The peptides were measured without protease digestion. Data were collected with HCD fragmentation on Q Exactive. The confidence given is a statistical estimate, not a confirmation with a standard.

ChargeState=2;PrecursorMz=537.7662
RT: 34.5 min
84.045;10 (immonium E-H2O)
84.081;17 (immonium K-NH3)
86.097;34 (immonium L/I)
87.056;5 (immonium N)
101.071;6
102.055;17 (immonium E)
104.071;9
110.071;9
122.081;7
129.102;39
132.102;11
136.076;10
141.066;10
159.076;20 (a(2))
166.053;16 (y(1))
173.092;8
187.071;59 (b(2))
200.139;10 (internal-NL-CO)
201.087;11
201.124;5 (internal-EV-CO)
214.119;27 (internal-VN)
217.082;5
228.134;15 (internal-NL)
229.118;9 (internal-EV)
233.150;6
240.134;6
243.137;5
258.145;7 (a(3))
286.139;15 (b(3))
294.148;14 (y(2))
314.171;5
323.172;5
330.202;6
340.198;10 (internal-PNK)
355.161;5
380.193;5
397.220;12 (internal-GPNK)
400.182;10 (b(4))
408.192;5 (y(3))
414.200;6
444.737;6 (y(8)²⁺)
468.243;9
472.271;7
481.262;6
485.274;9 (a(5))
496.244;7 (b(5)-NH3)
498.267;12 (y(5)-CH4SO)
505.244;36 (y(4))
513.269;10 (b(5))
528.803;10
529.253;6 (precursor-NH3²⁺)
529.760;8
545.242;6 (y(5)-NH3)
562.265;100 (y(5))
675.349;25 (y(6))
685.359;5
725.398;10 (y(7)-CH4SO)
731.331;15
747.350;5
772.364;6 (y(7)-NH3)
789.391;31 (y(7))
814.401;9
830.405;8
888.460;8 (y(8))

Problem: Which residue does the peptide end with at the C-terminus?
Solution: Methionine, i.e. M.

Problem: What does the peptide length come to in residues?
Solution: Length: 10 residues.

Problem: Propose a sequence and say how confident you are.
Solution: GEVNLGPNKM(+15.99) (confidence 99%)